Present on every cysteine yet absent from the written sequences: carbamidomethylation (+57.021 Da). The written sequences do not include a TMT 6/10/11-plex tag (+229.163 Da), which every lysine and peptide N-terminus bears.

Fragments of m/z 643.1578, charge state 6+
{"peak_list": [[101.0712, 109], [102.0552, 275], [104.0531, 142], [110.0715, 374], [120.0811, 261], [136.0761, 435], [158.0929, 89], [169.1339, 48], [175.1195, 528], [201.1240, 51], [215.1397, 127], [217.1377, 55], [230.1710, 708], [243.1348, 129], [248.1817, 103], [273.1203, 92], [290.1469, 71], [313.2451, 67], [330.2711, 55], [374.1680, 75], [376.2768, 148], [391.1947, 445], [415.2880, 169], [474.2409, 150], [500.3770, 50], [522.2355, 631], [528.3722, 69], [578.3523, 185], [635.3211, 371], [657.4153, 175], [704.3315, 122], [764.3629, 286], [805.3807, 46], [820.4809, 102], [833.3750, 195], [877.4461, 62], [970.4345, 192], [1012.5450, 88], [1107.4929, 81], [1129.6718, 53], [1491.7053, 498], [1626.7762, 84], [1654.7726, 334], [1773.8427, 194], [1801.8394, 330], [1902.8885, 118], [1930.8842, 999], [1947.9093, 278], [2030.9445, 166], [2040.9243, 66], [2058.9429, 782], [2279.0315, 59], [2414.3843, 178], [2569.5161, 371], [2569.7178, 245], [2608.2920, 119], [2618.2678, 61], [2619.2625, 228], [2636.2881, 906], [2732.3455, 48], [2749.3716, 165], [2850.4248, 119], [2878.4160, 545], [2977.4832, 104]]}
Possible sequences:
  EDTEEHHLRDYFEQYGKIEVIEIMTDR (confident, 99%)
Modifications: only the fixed ones | Formula: C164[13C]8H263N41[15N]2O55S | Calculated mass: 3852.9034 Da | Mass error: -0.1 ppm | Intensity explained: 87% | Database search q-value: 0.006 | Residues the ladder does not order: E1-D2, T3-E4, L8-D10, Y15-G16
Peak identities: 101.0712 = immonium Q; 102.0552 = immonium E; 104.0531 = immonium M; 110.0715 = immonium H; 120.0811 = immonium F; 136.0761 = immonium Y; 158.0929 = y1-NH3; 175.1195 = y1; 215.1397 = internal IE-CO; 230.1710 = whole tag; 243.1348 = internal IE; 273.1203 = y2-NH3; 290.1469 = y2; 374.1680 = y3-NH3; 391.1947 = y3; 415.2880 = internal GK; 474.2409 = b2; 522.2355 = y4; 528.3722 = internal GKI; 578.3523 = internal YGK; 635.3211 = y5; 657.4153 = internal GKIE; 704.3315 = b4; 764.3629 = y6; 805.3807 = a5; 833.3750 = b5; 877.4461 = y7; 970.4345 = b6; 1107.4929 = b7; 1491.7053 = b10; 1626.7762 = a11; 1654.7726 = b11; 1773.8427 = a12; 1801.8394 = b12; 1902.8885 = a13; 1930.8842 = b13; 2030.9445 = a14; 2040.9243 = b14-H2O; 2058.9429 = b14; 2279.0315 = b16; 2608.2920 = a17; 2618.2678 = b17-H2O; 2619.2625 = b17-NH3; 2636.2881 = b17; 2732.3455 = b18-NH3; 2749.3716 = b18; 2850.4248 = a19; 2878.4160 = b19; 2977.4832 = b20

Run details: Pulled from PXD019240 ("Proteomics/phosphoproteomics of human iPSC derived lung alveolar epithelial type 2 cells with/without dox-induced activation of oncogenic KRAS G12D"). The sample was taken from Homo sapiens. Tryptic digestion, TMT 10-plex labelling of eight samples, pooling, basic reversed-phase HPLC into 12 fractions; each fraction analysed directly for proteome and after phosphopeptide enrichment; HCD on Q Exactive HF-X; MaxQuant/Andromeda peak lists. Sample conditions: strain: iPSC line with NKX2-1 GFP and SFTPC tdTomato reporters; material: iPSC-derived alveolar epithelial type 2 cells; genotype: doxycycline-inducible KRAS G12D in AAVS1; extract: whole proteome; tmt mix: doxycycline vs vehicle. Digestion: trypsin. Data were collected on Q Exactive HF-X. Multiply charged fragments may be listed at their singly charged m/z, since the data were charge-deconvoluted.